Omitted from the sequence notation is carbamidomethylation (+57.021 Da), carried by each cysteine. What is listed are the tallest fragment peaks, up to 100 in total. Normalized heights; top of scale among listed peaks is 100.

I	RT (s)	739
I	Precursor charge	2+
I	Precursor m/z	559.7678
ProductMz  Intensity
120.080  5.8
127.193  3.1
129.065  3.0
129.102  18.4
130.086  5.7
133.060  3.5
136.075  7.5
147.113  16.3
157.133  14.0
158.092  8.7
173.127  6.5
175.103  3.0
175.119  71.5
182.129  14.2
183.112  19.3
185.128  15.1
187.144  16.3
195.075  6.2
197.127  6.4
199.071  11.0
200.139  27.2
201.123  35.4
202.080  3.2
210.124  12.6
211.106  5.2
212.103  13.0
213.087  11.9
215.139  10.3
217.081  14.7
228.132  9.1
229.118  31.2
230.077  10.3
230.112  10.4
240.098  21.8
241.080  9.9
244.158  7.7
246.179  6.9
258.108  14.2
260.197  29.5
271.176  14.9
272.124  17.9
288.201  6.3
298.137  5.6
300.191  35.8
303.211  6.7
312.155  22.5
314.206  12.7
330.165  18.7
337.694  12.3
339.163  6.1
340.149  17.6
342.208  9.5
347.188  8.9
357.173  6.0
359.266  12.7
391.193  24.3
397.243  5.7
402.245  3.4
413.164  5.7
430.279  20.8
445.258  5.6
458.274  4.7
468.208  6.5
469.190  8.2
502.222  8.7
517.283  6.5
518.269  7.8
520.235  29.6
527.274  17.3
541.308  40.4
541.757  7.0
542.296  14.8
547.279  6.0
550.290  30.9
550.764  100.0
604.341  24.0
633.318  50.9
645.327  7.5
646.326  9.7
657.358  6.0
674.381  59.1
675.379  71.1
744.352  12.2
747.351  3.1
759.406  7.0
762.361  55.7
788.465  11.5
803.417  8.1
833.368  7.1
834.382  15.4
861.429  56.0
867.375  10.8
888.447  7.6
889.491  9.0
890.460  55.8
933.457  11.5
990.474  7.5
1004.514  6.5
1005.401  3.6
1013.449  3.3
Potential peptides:
* QEVELESER, probability 0.99
Modifications: none | Molecular formula: C45H75N13O20 | Calculated monoisotopic mass: 1117.5251 Da | Intensity explained: 35% | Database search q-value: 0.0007 | Protein match: Rootletin (CROCC, A0A2B4S4W2) | Observed mass: 1117.521 Da | Residues the ladder does not order: S7-E8
Explained peaks: {"158.09": "y(1)-NH3", "175.12": "y(1)", "230.11": "a(2)", "240.10": "b(2)-H2O", "241.08": "b(2)-NH3", "258.11": "b(2)", "312.16": "int LES-H2O", "330.17": "int LES", "339.16": "b(3)-H2O", "340.15": "b(3)-NH3", "357.17": "b(3)", "391.19": "y(3)", "468.21": "b(4)-H2O", "469.19": "b(4)-NH3", "502.22": "y(4)-H2O", "520.24": "y(4)", "550.76": "prec-H2O(2+)", "633.32": "y(5)", "744.35": "y(6)-H2O", "762.36": "y(6)", "861.43": "y(7)", "990.47": "y(8)"}

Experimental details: Source species: Stylophora pistillata. The digest was prepared with trypsin. Frag. method: HCD.